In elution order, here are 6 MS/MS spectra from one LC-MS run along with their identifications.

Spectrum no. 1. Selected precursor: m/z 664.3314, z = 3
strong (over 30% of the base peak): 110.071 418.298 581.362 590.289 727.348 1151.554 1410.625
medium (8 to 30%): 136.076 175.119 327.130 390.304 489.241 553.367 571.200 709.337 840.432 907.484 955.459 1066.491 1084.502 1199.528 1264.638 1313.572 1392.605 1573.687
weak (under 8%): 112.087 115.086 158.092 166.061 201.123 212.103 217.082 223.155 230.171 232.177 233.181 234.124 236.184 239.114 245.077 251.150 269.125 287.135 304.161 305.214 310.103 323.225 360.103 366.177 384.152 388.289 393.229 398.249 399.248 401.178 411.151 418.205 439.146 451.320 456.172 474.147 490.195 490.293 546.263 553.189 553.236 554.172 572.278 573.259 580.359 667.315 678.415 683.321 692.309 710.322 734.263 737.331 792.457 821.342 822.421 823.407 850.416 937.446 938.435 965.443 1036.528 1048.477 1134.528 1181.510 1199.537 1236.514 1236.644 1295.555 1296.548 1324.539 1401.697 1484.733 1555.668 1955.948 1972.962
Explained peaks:
- y1 +R, 175.119
- y2 +E, 304.161
- y3 +N, 418.205
- y4 +A, 489.241
- y5 +T, 590.289
- y6 +H, 727.348
- y7 +I, 840.432
- y8 +D, 955.459
- y9 +E, 1084.502
- y10 +D, 1199.528
- y11 +N, 1313.572
- y12 +P, 1410.625
- y13 +Y, 1573.687
- b1 +(tmtpro)-L, 418.298
- b2 +Y, 581.362
- b3 +P, 678.415
- b4 +N, 792.457
- b5 +D, 907.484
- b6 +E, 1036.528
- b7 +D, 1151.554
- b8 +I, 1264.638
- b9 +H, 1401.697
- y1-NH3, 158.092
- y2-NH3, 287.135
- y3-NH3, 401.178
- y5-H2O, 572.278
- y5-NH3, 573.259
- y6-H2O, 709.337
- y6-NH3, 710.322
- y7-H2O, 822.421
- y7-NH3, 823.407
- y8-H2O, 937.446
- y8-NH3, 938.435
- y9-H2O, 1066.491
- y10-H2O, 1181.510
- y11-H2O, 1295.555
- y11-NH3, 1296.548
- y12-H2O, 1392.605
- y13-H2O, 1555.668
- b7-NH3, 1134.528
- b10-H2O, 1484.733
- a1, 390.304
- a2, 553.367
- a8, 1236.644
- internal PN, 212.103
- internal DE-CO, 217.082
- internal IH-CO, 223.155
- internal HT, 239.114
- internal DE, 245.077
- internal IH, 251.150
- internal PND, 327.130
- internal DED, 360.103
- internal DIH, 366.177
- internal PNDE, 456.172
- internal NDED, 474.147
- internal YPND, 490.195
- internal PNDED, 571.200
- imm. H, 110.071
- imm. R-NH3, 112.087
- imm. Y, 136.076
- tag ion, 305.214
Top hit: (tmtpro)-LYPNDEDIHTANER
P(correct): 0.99
Chemical formula: C79[13C]7H132N22[15N]2O30
Bond coverage: 13 of 13
From protein: Argininosuccinate lyase (Asl, P20673)
Precursor neutral mass: 1989.972 Da

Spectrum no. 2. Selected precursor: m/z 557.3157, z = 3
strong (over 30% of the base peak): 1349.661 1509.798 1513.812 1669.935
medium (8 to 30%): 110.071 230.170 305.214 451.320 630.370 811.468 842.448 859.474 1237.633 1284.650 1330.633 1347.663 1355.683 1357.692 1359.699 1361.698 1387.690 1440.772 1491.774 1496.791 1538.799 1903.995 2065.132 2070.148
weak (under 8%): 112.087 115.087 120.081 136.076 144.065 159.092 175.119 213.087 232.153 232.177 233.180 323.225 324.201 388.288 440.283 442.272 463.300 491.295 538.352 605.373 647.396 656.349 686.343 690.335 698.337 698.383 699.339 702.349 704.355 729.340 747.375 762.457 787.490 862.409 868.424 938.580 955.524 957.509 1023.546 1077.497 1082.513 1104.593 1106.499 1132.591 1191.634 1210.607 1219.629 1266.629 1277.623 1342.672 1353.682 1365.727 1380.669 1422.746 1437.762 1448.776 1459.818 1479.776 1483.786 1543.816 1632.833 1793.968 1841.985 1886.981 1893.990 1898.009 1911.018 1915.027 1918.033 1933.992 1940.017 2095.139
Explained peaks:
- y1 +K(tmtpro), 451.320
- y2 +S, 538.352
- y3 +C(cam), 698.383
- y4 +L, 811.468
- y6 +PD, 1023.546
- b1 +(tmtpro)-W, 491.295
- b2 +R, 647.396
- b2²⁺, 324.201
- b4 +PD, 859.474
- b6 +LC(cam), 1132.591
- b7 +S, 1219.629
- b2-NH3, 630.370
- b4-NH3, 842.448
- a1, 463.300
- a6, 1104.593
- a7, 1191.634
- precursor, 1669.935
- imm. R-NH3, 112.087
- imm. W, 159.092
- tag ion, 305.214
Top hit: (tmtpro)-WRPDLC(cam)SK(tmtpro)
P(correct): 0.90
Chemical formula: C62[13C]14H122N16[15N]4O19S
Bond coverage: 6 of 7
Precursor neutral mass: 1668.925 Da

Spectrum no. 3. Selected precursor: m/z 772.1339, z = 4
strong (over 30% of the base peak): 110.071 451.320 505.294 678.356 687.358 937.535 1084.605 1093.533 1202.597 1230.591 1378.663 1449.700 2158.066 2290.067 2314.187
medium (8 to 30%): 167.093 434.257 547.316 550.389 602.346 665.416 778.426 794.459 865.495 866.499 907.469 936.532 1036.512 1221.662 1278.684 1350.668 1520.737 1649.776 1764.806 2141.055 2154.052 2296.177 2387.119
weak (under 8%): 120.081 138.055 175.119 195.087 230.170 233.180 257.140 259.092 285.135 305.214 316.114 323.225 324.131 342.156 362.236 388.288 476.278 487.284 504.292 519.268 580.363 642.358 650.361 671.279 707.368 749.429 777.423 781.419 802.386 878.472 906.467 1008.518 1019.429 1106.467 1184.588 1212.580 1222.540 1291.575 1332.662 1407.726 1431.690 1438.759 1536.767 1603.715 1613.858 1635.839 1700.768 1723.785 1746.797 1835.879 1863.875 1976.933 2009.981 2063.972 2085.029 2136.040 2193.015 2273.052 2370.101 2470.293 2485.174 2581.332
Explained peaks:
- y1 +R, 175.119
- y4 +GTW, 519.268
- y6 +PA, 687.358
- y7 +D, 802.386
- y9 +GC(cam), 1019.429
- y10 +S, 1106.467
- y17, 1723.785
- y19 +PR, 1976.933
- y20 +S, 2063.972
- y21 +E, 2193.015
- y22 +P, 2290.067
- y23 +P, 2387.119
- b1 +(tmtpro)-E, 434.257
- b2 +A, 505.294
- b3 +P, 602.346
- b13, 1613.858
- y22-NH3, 2273.052
- y23-NH3, 2370.101
- b2-H2O, 487.284
- tag ion, 305.214
Top hit: (tmtpro)-EAPPPPESPRPPGPPATSGC(cam)DPAGTWR
P(correct): 0.99
Chemical formula: C129[13C]7H206N36[15N]2O42S
Bond coverage: 16 of 26
Precursor neutral mass: 3084.506 Da
Further peaks fit a co-eluting peptide: (tmtpro)-GNAMVEEGHFAAEDVK(tmtpro) (3+), giving y1 451.320, b2 476.278, b3 547.316, y2 550.389, y3 665.416, b4 678.356, b5 777.423, y4 794.459, y5 865.495, b6 906.467, y6 936.532

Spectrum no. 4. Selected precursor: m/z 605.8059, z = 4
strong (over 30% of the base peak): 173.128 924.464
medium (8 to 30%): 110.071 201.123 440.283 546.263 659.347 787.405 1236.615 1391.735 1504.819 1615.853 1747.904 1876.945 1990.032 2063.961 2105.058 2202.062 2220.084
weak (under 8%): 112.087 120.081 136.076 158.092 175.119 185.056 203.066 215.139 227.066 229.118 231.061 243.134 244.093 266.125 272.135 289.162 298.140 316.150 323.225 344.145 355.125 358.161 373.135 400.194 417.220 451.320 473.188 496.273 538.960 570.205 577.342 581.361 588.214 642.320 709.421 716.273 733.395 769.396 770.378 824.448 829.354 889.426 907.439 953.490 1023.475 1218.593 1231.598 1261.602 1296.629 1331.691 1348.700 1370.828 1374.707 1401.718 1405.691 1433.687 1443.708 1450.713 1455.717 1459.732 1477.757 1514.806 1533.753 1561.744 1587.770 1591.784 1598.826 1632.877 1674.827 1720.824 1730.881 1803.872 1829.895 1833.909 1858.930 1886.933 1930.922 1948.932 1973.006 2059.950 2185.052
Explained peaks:
- y1 +R, 175.119
- y2 +N, 289.162
- y3 +Q, 417.220
- y4 +E, 546.263
- y5 +L, 659.347
- y6 +Q, 787.405
- y7 +H, 924.464
- y11, 1443.708
- y1-NH3, 158.092
- y2-NH3, 272.135
- y3-NH3, 400.194
- y5-NH3, 642.320
- y6-H2O, 769.396
- y6-NH3, 770.378
- y7-NH3, 907.439
- internal IDD, 344.145
- internal EDQ-H2O, 355.125
- internal DLE, 358.161
- internal EDQ, 373.135
- internal DDLE, 473.188
- imm. H, 110.071
- imm. R-NH3, 112.087
- imm. Y, 136.076
Top hit: (tmtpro)-SIDDLEDQLYHQLEQNR
P(correct): 0.99
Chemical formula: C97[13C]7H163N27[15N]2O37
Bond coverage: 8 of 16
From protein: Isoform 3 of Tropomyosin alpha-1 chain (Tpm1, P04692-3)
Precursor neutral mass: 2419.194 Da

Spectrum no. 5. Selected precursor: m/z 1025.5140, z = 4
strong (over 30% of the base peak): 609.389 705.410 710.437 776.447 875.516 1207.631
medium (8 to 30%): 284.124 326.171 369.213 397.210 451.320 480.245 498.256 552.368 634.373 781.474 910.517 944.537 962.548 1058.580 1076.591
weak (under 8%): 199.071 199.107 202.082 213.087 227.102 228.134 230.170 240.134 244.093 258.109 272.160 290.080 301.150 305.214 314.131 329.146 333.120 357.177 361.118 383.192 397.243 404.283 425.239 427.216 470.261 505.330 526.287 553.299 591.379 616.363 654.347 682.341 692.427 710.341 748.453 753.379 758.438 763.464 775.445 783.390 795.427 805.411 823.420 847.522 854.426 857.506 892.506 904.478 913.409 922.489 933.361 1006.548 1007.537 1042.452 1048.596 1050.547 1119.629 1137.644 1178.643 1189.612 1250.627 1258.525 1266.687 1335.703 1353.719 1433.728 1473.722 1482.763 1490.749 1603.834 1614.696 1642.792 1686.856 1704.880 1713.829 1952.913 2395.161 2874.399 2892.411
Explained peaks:
- y1 +K(tmtpro), 451.320
- y2 +T, 552.368
- y3 +G, 609.389
- y4 +T, 710.437
- y5 +A, 781.474
- y6 +E, 910.517
- y8 +LN, 1137.644
- y9 +E, 1266.687
- y10 +S, 1353.719
- y11 +E, 1482.763
- y12 +C(cam), 1642.792
- y13 +A, 1713.829
- y19, 2395.161
- y24, 2892.411
- b1 +(tmtpro)-V, 404.283
- b2 +T, 505.330
- b3 +E, 634.373
- b4 +A, 705.410
- b5 +A, 776.447
- b6 +V, 875.516
- b7 +S, 962.548
- b8 +N, 1076.591
- b9 +M, 1207.631
- b11 +PE, 1433.728
- b12 +G, 1490.749
- b13 +L, 1603.834
- b14 +T, 1704.880
- y3-H2O, 591.379
- y4-H2O, 692.427
- y5-H2O, 763.464
- y6-H2O, 892.506
- y7-H2O, 1006.548
- y7-NH3, 1007.537
- y8-H2O, 1119.629
- y10-H2O, 1335.703
- y15-H2O, 1952.913
- y24-H2O, 2874.399
- b3-H2O, 616.363
- b5-H2O, 758.438
- b6-H2O, 857.506
- b7-H2O, 944.537
- b8-H2O, 1058.580
- b9-H2O, 1189.612
- b12-NH3, 1473.722
- b14-H2O, 1686.856
- a5, 748.453
- a6, 847.522
- a8, 1048.596
- internal TP, 199.107
- internal SN, 202.082
- internal PD, 213.087
- internal PE, 227.102
- internal VQ, 228.134
- internal NE, 244.093
- internal QE, 258.109
- internal GLT, 272.160
- internal PEG, 284.124
- internal C(cam)E, 290.080
- internal VSN, 301.150
- internal PDL, 326.171
- internal QEA, 329.146
- internal VQE, 357.177
- internal EAC(cam), 361.118
- internal GLTP, 369.213
- internal PEGL, 397.210
- internal PDLV, 425.239
- internal LTPD, 427.216
- internal LVQE, 470.261
- internal PEGLT, 498.256
- internal PDLVQ, 553.299
- internal PDLVQE, 682.341
- tag ion, 305.214
Top hit: (tmtpro)-VTEAAVSNMPEGLTPDLVQEAC(cam)ESELNEATGTK(tmtpro)
P(correct): 0.99
Chemical formula: C160[13C]14H286N40[15N]4O64S2
Bond coverage: 25 of 32
From protein: Reticulon-4 (Rtn4, Q9JK11)
Precursor neutral mass: 4098.027 Da

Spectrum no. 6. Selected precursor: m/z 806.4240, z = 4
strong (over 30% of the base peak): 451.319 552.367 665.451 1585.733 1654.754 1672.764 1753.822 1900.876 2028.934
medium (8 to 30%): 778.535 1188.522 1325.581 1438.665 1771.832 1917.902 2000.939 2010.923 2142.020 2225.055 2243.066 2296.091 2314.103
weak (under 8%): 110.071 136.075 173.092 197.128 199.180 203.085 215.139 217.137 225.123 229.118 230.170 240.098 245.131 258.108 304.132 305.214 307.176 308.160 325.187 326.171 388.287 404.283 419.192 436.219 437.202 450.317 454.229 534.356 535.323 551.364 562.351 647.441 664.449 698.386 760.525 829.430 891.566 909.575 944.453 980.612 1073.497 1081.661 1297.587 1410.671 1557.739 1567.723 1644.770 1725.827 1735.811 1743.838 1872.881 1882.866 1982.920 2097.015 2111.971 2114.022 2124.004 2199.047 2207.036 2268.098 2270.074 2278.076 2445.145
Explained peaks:
- y1 +K(tmtpro), 451.319
- y2 +T, 552.367
- y3 +L, 665.451
- y4 +L, 778.535
- y5 +M, 909.575
- y6 +A, 980.612
- y7 +T, 1081.661
- b1 +(tmtpro)-V, 404.283
- b2 +M, 535.323
- b3 +Y, 698.386
- b4 +M, 829.430
- b5 +D, 944.453
- b6 +E, 1073.497
- b7 +D, 1188.522
- b8 +H, 1325.581
- b9 +L, 1438.665
- b10 +F, 1585.733
- b11 +S, 1672.764
- b12 +V, 1771.832
- b13 +E, 1900.876
- b14 +Q, 2028.934
- b15 +I, 2142.020
- b16 +T, 2243.066
- b17 +A, 2314.103
- b18 +M, 2445.145
- y2-H2O, 534.356
- y3-H2O, 647.441
- y4-H2O, 760.525
- y5-H2O, 891.566
- b10-H2O, 1567.723
- b11-H2O, 1654.754
- b12-H2O, 1753.822
- b13-H2O, 1882.866
- b14-H2O, 2010.923
- b15-H2O, 2124.004
- b16-H2O, 2225.055
- b17-H2O, 2296.091
- a8, 1297.587
- a9, 1410.671
- a10, 1557.739
- a11, 1644.770
- a12, 1743.838
- a13, 1872.881
- a14, 2000.939
- a15, 2114.022
- internal TA, 173.092
- internal IT-H2O, 197.128
- internal AM, 203.085
- internal IT, 215.139
- internal ML-CO, 217.137
- internal VE, 229.118
- internal EQ-H2O, 240.098
- internal ML, 245.131
- internal EQ, 258.108
- internal TAM, 304.132
- imm. H, 110.071
- imm. Y, 136.075
- tag ion, 305.214
Top hit: (tmtpro)-VMYMDEDHLFSVEQITAMLLTK(tmtpro)
P(correct): 0.99
Chemical formula: C132[13C]14H234N28[15N]4O42S3
Bond coverage: 21 of 21
From protein: Heat shock protein 105 kDa (Hsph1, Q66HA8)
Precursor neutral mass: 3221.667 Da

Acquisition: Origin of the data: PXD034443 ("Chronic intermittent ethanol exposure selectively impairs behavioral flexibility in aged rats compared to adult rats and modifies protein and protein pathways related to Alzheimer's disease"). The sample material stems from Rattus norvegicus. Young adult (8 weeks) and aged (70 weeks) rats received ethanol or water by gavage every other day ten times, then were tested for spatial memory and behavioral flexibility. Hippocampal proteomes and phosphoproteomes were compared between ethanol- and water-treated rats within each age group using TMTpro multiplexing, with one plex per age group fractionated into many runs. For digestion, trypsin was used. Instrument: Q Exactive HF.